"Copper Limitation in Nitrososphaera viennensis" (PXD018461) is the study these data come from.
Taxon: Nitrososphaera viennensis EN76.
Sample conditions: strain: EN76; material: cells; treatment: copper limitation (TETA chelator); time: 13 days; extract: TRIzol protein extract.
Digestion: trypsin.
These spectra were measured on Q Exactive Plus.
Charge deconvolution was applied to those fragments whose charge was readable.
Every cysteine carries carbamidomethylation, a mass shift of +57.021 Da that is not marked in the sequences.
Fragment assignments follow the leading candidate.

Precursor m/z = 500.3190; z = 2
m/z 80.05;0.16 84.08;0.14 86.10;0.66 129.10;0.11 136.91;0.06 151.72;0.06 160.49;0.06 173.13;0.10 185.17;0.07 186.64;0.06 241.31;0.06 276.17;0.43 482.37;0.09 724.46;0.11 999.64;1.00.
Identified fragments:
| m/z | ion |
|---|---|
| 276.17 | y2 +TR |
| 724.46 | b6 |
| 185.17 | a2 |
| 999.64 | prec |
| 86.10 | imm(L/I) |
Putative peptide: IVIRLETR
P(correct): 0.60
Could also be: none of these (confidence 0.40)
Measured neutral mass: 998.623 Da